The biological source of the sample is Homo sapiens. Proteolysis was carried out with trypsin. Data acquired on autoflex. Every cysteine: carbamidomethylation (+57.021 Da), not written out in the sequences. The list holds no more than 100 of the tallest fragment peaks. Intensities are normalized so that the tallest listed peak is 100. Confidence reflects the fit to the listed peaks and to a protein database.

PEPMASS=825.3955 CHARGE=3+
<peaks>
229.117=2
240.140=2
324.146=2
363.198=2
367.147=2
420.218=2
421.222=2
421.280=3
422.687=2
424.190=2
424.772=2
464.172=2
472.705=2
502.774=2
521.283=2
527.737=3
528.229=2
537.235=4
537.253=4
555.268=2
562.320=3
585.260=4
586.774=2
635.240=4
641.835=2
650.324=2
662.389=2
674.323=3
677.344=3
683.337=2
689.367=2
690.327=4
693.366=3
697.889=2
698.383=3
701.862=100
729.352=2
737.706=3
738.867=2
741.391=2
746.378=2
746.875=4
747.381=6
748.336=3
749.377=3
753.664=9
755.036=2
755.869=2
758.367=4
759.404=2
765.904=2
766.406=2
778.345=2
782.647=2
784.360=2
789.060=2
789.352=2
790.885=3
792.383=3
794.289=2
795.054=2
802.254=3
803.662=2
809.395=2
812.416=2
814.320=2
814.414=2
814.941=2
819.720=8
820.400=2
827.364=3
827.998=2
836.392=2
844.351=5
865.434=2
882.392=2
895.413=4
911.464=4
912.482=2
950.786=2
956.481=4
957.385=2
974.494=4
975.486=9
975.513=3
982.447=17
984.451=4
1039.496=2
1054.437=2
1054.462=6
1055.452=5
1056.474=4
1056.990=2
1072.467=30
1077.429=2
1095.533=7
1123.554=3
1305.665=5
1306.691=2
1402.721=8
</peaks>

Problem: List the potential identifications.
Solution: EVDKT[+79.9663]PPPQPPLISSMDSISQK (99%)

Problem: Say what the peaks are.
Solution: [(562.320, "y5"), (677.344, "y6"), (895.413, "y8"), (982.447, "y9"), (1095.533, "y10"), (1305.665, "y12"), (1402.721, "y13"), (701.862, "y13^2"), (765.904, "y14^2"), (814.414, "y15^2"), (911.464, "y17^2"), (1123.554, "y20^2"), (229.117, "b2"), (424.190, "b7^2"), (472.705, "b8^2"), (1072.467, "b9"), (585.260, "b10^2"), (690.327, "b12^2"), (746.875, "b13^2"), (1056.990, "b19^2"), (693.366, "y13-NH3^2"), (555.268, "b5-H3PO4"), (635.240, "b5-H2O"), (367.147, "b6-NH3^2"), (749.377, "b7-H3PO4"), (974.494, "b9-H3PO4"), (1054.462, "b9-H2O"), (1055.452, "b9-NH3"), (527.737, "b9-H2O^2"), (528.229, "b9-NH3^2"), (697.889, "b13-H3PO4^2"), (741.391, "b14-H3PO4^2"), (819.720, "p-NH3^3"), (421.280, "internal PPLI"), (747.381, "b13^2 M+1"), (766.406, "y14^2 M+1")]

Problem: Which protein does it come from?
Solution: Ankyrin repeat and SAM domain-containing protein 1A (ANKS1A, Q92625), residues 314 to 335.